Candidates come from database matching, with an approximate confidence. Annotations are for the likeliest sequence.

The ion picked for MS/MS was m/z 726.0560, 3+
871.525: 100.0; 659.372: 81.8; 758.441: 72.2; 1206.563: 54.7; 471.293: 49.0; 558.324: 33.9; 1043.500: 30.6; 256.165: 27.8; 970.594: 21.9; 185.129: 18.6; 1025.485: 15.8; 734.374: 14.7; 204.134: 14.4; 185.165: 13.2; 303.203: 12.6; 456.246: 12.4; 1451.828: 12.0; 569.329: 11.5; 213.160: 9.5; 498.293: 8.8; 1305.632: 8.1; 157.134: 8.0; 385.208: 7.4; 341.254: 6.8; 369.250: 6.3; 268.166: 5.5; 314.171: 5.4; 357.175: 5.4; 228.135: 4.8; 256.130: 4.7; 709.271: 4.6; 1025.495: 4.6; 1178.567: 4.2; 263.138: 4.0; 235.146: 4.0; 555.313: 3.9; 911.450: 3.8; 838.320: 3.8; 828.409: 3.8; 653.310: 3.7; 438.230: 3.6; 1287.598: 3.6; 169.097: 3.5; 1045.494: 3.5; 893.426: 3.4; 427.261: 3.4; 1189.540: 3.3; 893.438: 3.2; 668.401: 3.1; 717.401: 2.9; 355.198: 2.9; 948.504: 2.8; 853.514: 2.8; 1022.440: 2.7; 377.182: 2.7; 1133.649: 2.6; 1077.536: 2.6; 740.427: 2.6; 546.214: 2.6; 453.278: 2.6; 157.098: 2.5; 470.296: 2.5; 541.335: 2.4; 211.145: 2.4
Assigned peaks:
mz,ion
204.134,y(2)
303.203,y(3)
471.293,y(5)
558.324,y(6)
659.372,y(7)
758.441,y(8)
871.525,y(9)
970.594,y(10)
1133.649,y(11)
185.129,b(2)
256.165,b(3)
369.250,b(4)
498.293,b(5)
569.329,b(6)
828.409,b(9)
1043.500,b(11)
1206.563,b(12)
1305.632,b(13)
740.427,y(8)-H2O
853.514,y(9)-H2O
427.261,y(9)-H2O^2
911.450,b(10)-H2O
1025.495,b(11)-H2O
1189.540,b(12)-NH3
157.134,a(2)
341.254,a(4)
470.296,a(5)
541.335,a(6)
1178.567,a(12)
157.098,int. VG
169.097,int. PA
185.165,int. VL-CO
213.160,int. VL
228.135,int. AVG
235.146,int. YV-CO
256.130,int. SPA
263.138,int. YV
268.166,int. PAV
314.171,int. ALE
355.198,int. SPAV
357.175,int. TSPA
377.182,int. NYV
385.208,int. AALE
Putative peptide: LAALEASGS[+27.9949]TNYVLVTSPAVGK (45%); else LAALEAS[+27.9949]GSTNYVLVTSPAVGK (40%); else anything else (15%)
Too few site-determining ions to place the modification firmly.

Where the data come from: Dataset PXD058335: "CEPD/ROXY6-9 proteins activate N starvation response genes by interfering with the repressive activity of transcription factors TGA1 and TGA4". Species of origin: Arabidopsis thaliana. Conditions of this sample: strain: Col-0; material: root; treatment: biotin 150 µM, 1 h; extract: streptavidin pull-down of biotinylated proteins. Protease used: trypsin. Run on Q Exactive HF. Where isotope peaks gave a fragment's charge, it was converted to its singly charged m/z.